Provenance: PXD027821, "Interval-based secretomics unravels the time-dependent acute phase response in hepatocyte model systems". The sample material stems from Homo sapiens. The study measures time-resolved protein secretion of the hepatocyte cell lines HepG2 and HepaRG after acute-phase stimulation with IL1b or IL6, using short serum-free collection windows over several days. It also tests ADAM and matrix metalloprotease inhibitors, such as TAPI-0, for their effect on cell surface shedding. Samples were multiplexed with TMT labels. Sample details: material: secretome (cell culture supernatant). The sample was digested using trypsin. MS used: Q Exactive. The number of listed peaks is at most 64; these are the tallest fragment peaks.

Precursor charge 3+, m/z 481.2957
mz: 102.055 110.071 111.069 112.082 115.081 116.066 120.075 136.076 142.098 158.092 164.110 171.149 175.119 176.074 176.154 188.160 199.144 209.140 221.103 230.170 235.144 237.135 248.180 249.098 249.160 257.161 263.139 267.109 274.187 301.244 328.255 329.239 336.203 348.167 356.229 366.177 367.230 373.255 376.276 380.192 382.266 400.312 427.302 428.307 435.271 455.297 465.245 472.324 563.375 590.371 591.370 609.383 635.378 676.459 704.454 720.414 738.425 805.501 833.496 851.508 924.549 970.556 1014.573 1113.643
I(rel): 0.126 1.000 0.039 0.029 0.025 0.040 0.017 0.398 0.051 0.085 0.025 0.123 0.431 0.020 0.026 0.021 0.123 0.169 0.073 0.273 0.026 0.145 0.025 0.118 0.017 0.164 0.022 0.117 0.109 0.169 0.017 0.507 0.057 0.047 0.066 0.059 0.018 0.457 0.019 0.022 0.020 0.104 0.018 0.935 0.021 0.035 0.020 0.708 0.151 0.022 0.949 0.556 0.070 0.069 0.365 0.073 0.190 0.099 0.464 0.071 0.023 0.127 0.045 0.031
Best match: (+229.16)-VVYLEHVVVR 99%
Mass error: -0.2 ppm
Cleavages seen: 9 of 9
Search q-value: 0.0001
Measured neutral mass: 1440.865 Da
Order not shown by the fragments: none
Peaks accounted for:
* 102.06 = immonium E
* 110.07 = immonium H
* 136.08 = immonium Y
* 158.09 = y1-NH3+
* 171.15 = int(VV-CO)
* 175.12 = y1+
* 199.14 = int(VV)
* 209.14 = int(HV-CO)
* 230.17 = whole tag
* 235.14 = int(VY-CO)
* 237.14 = int(HV)
* 249.10 = int(EH-H2O)
* 257.16 = y2-NH3+
* 263.14 = int(VY)
* 267.11 = int(EH)
* 274.19 = y2+
* 301.24 = a1+
* 329.24 = b1+
* 336.20 = int(HVV)
* 348.17 = int(EHV-H2O)
* 356.23 = y3-NH3+
* 366.18 = int(EHV)
* 373.26 = y3+
* 380.19 = int(LEH)
* 400.31 = a2+
* 428.31 = b2+
* 435.27 = int(HVVV)
* 455.30 = y4-NH3+
* 465.25 = int(EHVV)
* 472.32 = y4+
* 563.38 = a3+
* 591.37 = b3+
* 609.38 = y5+
* 676.46 = a4+
* 704.45 = b4+
* 720.41 = y6-H2O+
* 738.43 = y6+
* 805.50 = a5+
* 833.50 = b5+
* 851.51 = y7+
* 970.56 = b6+
* 1014.57 = y8+
* 1113.64 = y9+